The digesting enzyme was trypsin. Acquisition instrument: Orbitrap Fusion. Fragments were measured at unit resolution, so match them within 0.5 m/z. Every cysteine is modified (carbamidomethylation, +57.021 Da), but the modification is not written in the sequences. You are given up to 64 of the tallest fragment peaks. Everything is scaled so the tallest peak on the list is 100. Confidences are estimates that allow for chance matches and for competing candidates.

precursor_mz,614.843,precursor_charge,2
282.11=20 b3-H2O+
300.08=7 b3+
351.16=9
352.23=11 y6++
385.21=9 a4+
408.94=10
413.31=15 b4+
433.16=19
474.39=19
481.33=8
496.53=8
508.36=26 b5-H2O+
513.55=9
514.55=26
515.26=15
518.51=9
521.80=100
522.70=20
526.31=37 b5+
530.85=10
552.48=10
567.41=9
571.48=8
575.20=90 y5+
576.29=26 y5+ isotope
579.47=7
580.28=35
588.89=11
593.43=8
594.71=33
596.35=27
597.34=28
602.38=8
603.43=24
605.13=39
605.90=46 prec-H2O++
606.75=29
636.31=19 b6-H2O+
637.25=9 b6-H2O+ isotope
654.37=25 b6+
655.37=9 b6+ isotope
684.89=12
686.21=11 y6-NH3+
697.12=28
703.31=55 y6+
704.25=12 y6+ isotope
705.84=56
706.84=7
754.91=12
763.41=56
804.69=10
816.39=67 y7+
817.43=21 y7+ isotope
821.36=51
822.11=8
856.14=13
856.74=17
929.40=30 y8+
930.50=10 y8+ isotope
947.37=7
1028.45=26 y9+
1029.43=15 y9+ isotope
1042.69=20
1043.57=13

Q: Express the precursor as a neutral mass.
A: 1227.671 Da, calculated as (m/z − 1.00728) × 2.

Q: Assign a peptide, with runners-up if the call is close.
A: VTVLLQPDTDK (confidence 99%)

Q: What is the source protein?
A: Peptidase M16C associated domain-containing protein (KP509_22G008200, A0A8T2S2I4), residues 561 to 571.

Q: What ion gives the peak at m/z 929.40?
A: Peak m/z 929.40 -> y8+: the last 8 residues (LLQPDTDK), charge 1+.

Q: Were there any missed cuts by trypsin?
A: Zero missed sites.